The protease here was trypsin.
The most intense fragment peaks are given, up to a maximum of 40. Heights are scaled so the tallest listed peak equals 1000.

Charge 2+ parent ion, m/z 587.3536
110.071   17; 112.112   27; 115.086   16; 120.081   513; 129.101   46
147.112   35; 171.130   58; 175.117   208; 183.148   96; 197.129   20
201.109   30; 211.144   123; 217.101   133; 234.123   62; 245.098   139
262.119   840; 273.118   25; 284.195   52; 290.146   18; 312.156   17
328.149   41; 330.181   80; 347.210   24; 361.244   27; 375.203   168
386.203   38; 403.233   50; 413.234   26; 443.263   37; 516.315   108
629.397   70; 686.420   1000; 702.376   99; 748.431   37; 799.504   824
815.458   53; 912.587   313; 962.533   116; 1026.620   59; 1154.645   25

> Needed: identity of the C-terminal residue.
R = arginine.

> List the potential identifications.
- FNIIGLILDR - near certain, 99%

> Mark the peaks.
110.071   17 n/a; 112.112   27 n/a; 115.086   16 n/a; 120.081   513 imm(F); 129.101   46 n/a
147.112   35 n/a; 171.130   58 n/a; 175.117   208 y1; 183.148   96 n/a; 197.129   20 n/a
201.109   30 n/a; 211.144   123 n/a; 217.101   133 n/a; 234.123   62 a2; 245.098   139 n/a
262.119   840 b2; 273.118   25 y2-NH3; 284.195   52 int. IIG; 290.146   18 y2; 312.156   17 n/a
328.149   41 n/a; 330.181   80 n/a; 347.210   24 a3; 361.244   27 n/a; 375.203   168 b3
386.203   38 y3-NH3; 403.233   50 y3; 413.234   26 n/a; 443.263   37 n/a; 516.315   108 y4
629.397   70 y5; 686.420   1000 y6; 702.376   99 n/a; 748.431   37 n/a; 799.504   824 y7
815.458   53 n/a; 912.587   313 y8; 962.533   116 n/a; 1026.620   59 n/a; 1154.645   25 n/a

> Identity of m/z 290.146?
The m/z 290.146 peak is y2, meaning the last 2 residues (DR), charge 1+.

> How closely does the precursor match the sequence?
The mass error is +0.8 ppm, as the calculated m/z is 587.3531.